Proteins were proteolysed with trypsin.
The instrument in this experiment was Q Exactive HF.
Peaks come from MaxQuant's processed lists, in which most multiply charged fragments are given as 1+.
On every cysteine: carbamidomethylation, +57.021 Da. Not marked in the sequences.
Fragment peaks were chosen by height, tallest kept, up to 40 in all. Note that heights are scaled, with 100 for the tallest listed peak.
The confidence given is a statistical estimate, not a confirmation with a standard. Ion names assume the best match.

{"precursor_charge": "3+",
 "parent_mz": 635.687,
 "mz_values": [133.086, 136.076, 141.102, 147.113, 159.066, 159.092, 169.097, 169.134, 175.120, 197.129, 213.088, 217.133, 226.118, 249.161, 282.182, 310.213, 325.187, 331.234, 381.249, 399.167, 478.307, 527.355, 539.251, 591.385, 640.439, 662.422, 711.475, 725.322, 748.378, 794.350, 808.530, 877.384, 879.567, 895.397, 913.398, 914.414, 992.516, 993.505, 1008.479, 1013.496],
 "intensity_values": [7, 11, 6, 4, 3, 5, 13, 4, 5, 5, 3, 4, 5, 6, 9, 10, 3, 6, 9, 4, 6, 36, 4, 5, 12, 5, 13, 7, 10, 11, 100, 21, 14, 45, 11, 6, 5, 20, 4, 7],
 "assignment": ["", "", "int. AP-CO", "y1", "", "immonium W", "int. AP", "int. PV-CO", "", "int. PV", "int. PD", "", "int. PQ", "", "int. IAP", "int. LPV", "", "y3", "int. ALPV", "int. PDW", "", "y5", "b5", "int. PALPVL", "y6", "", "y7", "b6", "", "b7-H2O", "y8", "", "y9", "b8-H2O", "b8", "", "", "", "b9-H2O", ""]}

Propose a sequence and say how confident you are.
#1 TPQPDWSTIAPALPVLAK, probability 99%

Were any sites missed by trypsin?
No.

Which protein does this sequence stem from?
Importin subunit alpha (SMACR_03949, A0A8S9A354), residues 241 to 258.

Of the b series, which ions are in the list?
b5, b6 and b8.

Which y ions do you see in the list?
y1, y3, y5, y6, y7, y8 and y9.